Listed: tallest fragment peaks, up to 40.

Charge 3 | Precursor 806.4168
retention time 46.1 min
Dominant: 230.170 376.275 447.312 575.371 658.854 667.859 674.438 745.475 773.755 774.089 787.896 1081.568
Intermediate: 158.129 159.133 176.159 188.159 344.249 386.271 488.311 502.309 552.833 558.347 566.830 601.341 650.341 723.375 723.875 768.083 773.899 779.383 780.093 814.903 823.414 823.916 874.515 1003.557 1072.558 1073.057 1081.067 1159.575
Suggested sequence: [TMT6plex]-RK[TMT6plex]MEES[Phospho]DEEAVQAK[TMT6plex] [99%]
Mods: a TMT 6/10/11-plex tag on the N-terminus, a TMT 6/10/11-plex tag on K2, phosphorylation on S6 and a TMT 6/10/11-plex tag on K14
Molecular formula: C90[13C]12H173N23[15N]3O36PS
Theoretical neutral mass: 2416.2278 Da
Precursor mass error: +0.3 ppm
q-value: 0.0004
Protein's organism: Homo sapiens
Precursor neutral mass: 2416.229 Da
Interpreted peaks: 230.170 (whole tag); 376.275 (y(1)); 386.271 (b(1)); 447.312 (y(2)); 502.309 (b(4)^2); 558.347 (y(3)-17); 566.830 (b(5)^2); 575.371 (y(3)); 601.341 (b(6)-98^2); 658.854 (b(7)-98^2); 674.438 (y(4)); 723.375 (b(8)-98^2); 723.875 (b(8)-98^2 13C); 745.475 (y(5)); 773.755 (p-98^3); 774.089 (p-98^3 13C); 787.896 (b(9)-98^2); 823.414 (b(10)-98^2); 823.916 (b(10)-98^2 13C); 874.515 (y(6)); 1003.557 (y(7))

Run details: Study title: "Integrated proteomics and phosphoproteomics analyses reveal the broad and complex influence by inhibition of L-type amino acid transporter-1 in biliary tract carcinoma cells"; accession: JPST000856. The biological source of the sample is Homo sapiens. The sample: strain: KKU-213; material: biliary tract cancer cells; extract: IMAC phosphopeptide enrichment. Enzymatic digestion was performed using trypsin. The peptides were measured on Q Exactive.